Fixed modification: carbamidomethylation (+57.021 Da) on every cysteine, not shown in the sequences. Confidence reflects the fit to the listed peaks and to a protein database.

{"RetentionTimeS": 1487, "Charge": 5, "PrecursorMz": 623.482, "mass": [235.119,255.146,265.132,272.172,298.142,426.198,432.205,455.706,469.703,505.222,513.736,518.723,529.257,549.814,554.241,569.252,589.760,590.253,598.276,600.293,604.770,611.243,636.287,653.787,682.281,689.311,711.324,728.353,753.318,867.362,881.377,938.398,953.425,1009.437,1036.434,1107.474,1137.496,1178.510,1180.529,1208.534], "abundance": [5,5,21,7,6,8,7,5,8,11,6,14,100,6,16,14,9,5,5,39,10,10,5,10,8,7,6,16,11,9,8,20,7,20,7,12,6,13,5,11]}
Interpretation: AGQPHSSSDAAQAPAEQPHSSSDAAQAPCPR, fairly confident, 90%
Modified residues: only the fixed ones
Intensity explained: 69%
Backbone bonds with an ion: 10 of 30
From protein: DNA-3-methyladenine glycosylase (MPG, P29372)
Protein positions: 28-58
Observed mass: 3112.374 Da
Order not shown by the fragments: A1-D9, P14-A25, P30-R31
Ion assignments: 235.119 int. PH, 255.146 y2-NH3+, 265.132 y4++, 272.172 y2+, 298.142 int. PAE, 426.198 int. PAEQ, 432.205 y3+, 469.703 b10++, 505.222 b11++, 529.257 y4+, 569.252 b12++, 600.293 y5+, 604.770 b13++, 611.243 int. PHSSSD, 711.324 y6-NH3+, 728.353 y6+, 867.362 b9+, 938.398 b10+, 953.425 y18++, 1009.437 b11+, 1137.496 b12+, 1208.534 b13+

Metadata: Organism of origin: Homo sapiens. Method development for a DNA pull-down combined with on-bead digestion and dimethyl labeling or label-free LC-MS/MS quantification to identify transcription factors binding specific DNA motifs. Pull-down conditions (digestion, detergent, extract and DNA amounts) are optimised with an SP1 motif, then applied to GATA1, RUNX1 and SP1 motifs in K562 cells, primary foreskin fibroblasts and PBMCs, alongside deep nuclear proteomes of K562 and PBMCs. Experimental condition: treatment: SP1 motif DNA; method: label-free; reduction/alkylation: DTT and iodoacetamide. Proteolytic enzyme: trypsin. Fragmentation method: HCD.